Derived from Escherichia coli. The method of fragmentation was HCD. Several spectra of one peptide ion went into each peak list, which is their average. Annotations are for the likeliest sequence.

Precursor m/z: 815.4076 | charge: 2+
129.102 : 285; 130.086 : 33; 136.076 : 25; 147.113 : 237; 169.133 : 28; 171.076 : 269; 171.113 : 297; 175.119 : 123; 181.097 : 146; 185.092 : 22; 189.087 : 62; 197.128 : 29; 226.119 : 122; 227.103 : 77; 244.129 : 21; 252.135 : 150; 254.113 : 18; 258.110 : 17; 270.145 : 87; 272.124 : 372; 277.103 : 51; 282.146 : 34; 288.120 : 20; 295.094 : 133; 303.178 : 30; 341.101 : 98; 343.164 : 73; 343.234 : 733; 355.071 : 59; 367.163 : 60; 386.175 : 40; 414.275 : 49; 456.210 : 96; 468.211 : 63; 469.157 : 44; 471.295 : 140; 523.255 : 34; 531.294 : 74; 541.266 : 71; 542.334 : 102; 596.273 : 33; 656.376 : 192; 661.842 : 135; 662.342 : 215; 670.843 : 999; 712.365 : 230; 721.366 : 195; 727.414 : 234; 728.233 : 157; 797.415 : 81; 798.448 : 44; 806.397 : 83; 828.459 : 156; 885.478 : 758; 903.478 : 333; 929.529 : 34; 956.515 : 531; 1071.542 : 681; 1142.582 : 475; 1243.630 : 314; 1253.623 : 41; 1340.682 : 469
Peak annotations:
* 129.102 = y1-H2O
* 130.086 = y1-NH3
* 147.113 = y1
* 169.133 = int. PV-CO
* 171.076 = b2-H2O
* 189.087 = b2
* 197.128 = int. PV
* 226.119 = int. GAP
* 252.135 = int. PTA-H2O
* 258.110 = int. ADA
* 270.145 = int. PTA
* 272.124 = b3-H2O
* 288.120 = int. TAD
* 343.234 = y3
* 414.275 = y4
* 456.210 = int. PTADA
* 471.295 = y5
* 541.266 = b6-H2O
* 542.334 = y6
* 656.376 = y7
* 661.842 = y15-H2O 2+
* 662.342 = y15-NH3 2+
* 670.843 = y15 2+
* 712.365 = y16-H2O 2+
* 721.366 = y16 2+
* 727.414 = y8
* 806.397 = prec-H2O 2+
* 828.459 = y9
* 885.478 = y10
* 956.515 = y11
* 1071.542 = y12
* 1142.582 = y13
* 1243.630 = y14
* 1340.682 = y15
Possible identities:
- STTPTADAGTANAGAPVK (confidence 0.99)
Modifications: none
Molecular formula: C67H112N20O27
Monoisotopic mass: 1628.8006 Da
Taxon: Escherichia coli
Residues the ladder does not order: S1-T2, P16-V17